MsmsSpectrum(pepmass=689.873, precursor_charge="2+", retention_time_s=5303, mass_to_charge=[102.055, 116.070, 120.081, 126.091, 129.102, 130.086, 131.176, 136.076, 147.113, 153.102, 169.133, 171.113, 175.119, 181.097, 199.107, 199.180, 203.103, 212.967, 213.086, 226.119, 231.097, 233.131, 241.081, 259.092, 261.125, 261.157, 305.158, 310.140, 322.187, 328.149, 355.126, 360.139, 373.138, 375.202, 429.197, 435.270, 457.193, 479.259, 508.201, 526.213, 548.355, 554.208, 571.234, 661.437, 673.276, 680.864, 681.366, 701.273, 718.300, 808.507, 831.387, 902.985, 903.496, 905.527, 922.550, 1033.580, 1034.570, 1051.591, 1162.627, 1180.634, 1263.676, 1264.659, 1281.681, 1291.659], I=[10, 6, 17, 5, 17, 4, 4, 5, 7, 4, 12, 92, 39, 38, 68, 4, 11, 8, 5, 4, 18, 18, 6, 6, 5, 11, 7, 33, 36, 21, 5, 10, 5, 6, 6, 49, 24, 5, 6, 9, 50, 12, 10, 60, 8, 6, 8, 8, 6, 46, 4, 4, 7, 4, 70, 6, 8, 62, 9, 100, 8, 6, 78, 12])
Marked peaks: 175.12 = y1 +R, 322.19 = y2 +F, 435.27 = y3 +L, 548.36 = y4 +L, 661.44 = y5 +L, 808.51 = y6 +F, 922.55 = y7 +N, 1051.59 = y8 +E, 1180.63 = y9 +E, 1281.68 = y10 +T, 199.11 = b2 +PT, 328.15 = b3 +E, 457.19 = b4 +E, 571.23 = b5 +N, 718.30 = b6 +F, 831.39 = b7 +L, 305.16 = y2-NH3, 905.53 = y7-NH3, 1033.58 = y8-H2O, 1034.57 = y8-NH3, 1162.63 = y9-H2O, 1263.68 = y10-H2O, 1264.66 = y10-NH3, 181.10 = b2-H2O, 310.14 = b3-H2O, 554.21 = b5-NH3, 701.27 = b6-NH3, 171.11 = a2, 429.20 = a4, 680.86 = p-H2O++, 203.10 = internal-TE-CO, 213.09 = internal-TE-H2O, 231.10 = internal-TE, 241.08 = internal-EE-H2O, 259.09 = internal-EE, 355.13 = internal-EEN-H2O, 360.14 = internal-TEE, 373.14 = internal-EEN, 375.20 = internal-NFL, 102.06 = Imm-E, 120.08 = Imm-F, 681.37 = p-H2O++ M+1
Possible identities:
1) PTEENFLLLFR (confidence 99%)
PTMs: none
Formula: C65H99N15O18
Explained intensity: 87%
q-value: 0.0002
Source protein: Calbindin (CALB1, P04467)
Observed mass: 1377.731 Da
Order not fixed by the main ion series: none

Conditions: The sample derives from Bos taurus. Sample conditions: strain: German Holstein; material: kidney cortex and medulla; medium: total mixed ration, 15% crude protein. Digestion protease: trypsin. Instrument for these spectra: Q Exactive HF.